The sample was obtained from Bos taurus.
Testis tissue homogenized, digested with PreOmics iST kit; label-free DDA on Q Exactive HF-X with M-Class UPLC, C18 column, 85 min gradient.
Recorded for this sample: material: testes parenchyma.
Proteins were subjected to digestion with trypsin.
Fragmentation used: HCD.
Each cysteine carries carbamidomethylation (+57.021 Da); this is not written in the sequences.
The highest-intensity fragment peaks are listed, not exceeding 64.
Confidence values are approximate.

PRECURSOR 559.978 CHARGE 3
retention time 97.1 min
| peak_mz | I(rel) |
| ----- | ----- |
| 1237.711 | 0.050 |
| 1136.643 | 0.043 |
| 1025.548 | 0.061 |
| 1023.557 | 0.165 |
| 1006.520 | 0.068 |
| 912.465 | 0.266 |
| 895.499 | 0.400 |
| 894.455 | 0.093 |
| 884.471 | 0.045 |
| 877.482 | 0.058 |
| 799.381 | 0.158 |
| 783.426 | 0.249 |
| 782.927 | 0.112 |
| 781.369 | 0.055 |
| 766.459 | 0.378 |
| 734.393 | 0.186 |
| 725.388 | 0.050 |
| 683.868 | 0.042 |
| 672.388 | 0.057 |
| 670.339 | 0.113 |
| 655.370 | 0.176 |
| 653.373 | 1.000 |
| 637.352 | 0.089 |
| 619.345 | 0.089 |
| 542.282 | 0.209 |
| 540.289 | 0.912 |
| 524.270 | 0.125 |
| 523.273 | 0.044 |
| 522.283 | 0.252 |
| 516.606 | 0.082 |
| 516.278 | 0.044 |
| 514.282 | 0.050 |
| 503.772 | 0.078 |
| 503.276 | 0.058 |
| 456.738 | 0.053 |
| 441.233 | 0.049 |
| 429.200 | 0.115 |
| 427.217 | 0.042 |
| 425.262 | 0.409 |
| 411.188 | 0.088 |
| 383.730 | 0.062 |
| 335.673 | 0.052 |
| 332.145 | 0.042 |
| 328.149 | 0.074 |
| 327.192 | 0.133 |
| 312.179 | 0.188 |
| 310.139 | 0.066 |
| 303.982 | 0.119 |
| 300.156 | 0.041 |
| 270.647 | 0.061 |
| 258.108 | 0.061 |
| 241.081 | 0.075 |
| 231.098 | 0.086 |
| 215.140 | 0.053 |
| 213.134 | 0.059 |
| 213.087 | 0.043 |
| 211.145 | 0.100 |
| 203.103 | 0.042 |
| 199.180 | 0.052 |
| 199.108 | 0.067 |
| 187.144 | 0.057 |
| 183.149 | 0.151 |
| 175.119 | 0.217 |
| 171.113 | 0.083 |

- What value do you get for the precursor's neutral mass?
  Applying (m/z − 1.00728) × 3 yields 1676.912 Da.

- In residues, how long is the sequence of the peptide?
  Length: 14 residues.

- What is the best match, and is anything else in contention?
  LPTETLQELLDLHR (99%)

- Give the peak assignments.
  [(175.12, "y1"), (312.18, "y2"), (425.26, "y3"), (213.13, "y3^2"), (540.29, "y4"), (270.65, "y4^2"), (653.37, "y5"), (327.19, "y5^2"), (766.46, "y6"), (383.73, "y6^2"), (895.50, "y7"), (1023.56, "y8"), (1136.64, "y9"), (619.35, "y10^2"), (683.87, "y11^2"), (734.39, "y12^2"), (782.93, "y13^2"), (211.15, "b2"), (441.23, "b4"), (542.28, "b5"), (655.37, "b6"), (783.43, "b7"), (912.47, "b8"), (1025.55, "b9"), (522.28, "y4-H2O"), (877.48, "y7-H2O"), (1006.52, "y8-NH3"), (503.28, "y8-H2O^2"), (503.77, "y8-NH3^2"), (725.39, "y12-H2O^2"), (524.27, "b5-H2O"), (637.35, "b6-H2O"), (894.46, "b8-H2O"), (183.15, "a2"), (884.47, "a8"), (171.11, "int(PT-CO)"), (187.14, "int(TL-CO)"), (199.11, "int(PT)"), (203.10, "int(TE-CO)"), (213.09, "int(TE-H2O)"), (215.14, "int(TL)"), (231.10, "int(TE)"), (258.11, "int(QE)"), (310.14, "int(PTE-H2O)"), (328.15, "int(PTE)"), (332.15, "int(TET)"), (429.20, "int(PTET)"), (670.34, "int(PTETLQ)")]

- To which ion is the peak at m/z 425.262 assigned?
  The ion y3 gives the peak at m/z 425.262; it corresponds to the last 3 residues (LHR), charge 1+.